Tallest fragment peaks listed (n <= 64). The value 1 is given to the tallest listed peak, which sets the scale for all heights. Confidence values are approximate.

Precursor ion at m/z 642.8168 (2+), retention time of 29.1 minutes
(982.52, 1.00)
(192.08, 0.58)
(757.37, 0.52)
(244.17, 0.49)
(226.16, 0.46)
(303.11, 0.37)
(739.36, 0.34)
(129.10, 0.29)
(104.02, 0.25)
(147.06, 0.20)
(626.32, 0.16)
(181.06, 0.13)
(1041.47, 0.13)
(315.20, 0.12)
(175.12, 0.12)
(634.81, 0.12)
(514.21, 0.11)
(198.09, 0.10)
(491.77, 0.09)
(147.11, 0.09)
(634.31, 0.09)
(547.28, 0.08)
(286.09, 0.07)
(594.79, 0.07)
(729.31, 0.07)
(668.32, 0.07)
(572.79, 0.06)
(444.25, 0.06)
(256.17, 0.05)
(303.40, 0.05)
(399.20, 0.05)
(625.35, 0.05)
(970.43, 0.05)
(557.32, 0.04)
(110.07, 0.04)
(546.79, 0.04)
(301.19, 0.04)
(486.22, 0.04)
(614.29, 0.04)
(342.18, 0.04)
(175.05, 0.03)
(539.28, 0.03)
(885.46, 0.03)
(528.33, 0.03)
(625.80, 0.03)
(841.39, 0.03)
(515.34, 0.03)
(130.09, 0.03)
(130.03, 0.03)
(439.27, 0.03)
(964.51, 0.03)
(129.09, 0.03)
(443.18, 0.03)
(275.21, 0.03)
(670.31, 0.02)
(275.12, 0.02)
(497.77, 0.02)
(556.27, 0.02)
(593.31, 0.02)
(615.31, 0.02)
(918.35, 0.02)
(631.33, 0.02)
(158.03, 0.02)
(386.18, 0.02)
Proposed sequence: C(+71.04)QPKPSEEAPK
Confidence: 75%
Measured neutral mass: 1283.619 Da
Labelled peaks: 982.52 [y9] | 757.37 [y7] | 244.17 [y2] | 226.16 [y2-H2O] | 303.11 [b2] | 739.36 [y7-H2O] | 129.10 [y1-H2O] | 147.06 [a1] | 1041.47 [b9] | 315.20 [y3] | 634.81 [p-NH3++ isotope] | 514.21 [internal-PSEEA] | 491.77 [y9++] | 147.11 [y1] | 634.31 [p-NH3++] | 547.28 [y10-NH3++] | 286.09 [b2-NH3] | 668.32 [internal-PKPSEE] | 444.25 [y4] | 970.43 [b8] | 546.79 [y10-H2O++] | 539.28 [internal-PKPSE] | 885.46 [y8] | 841.39 [b7] | 130.09 [y1-NH3] | 964.51 [y9-H2O] | 443.18 [internal-PSEE] | 275.12 [a2] | 556.27 [y5-NH3]

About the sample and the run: The material is from Homo sapiens. The sample: material: anti-Flag immunoprecipitate from whole-cell lysate; extract: Flag affinity pull-down, SDS-PAGE gel bands. Cleavage enzyme: trypsin. Acquisition details: instrument Q Exactive HF, fragmentation HCD.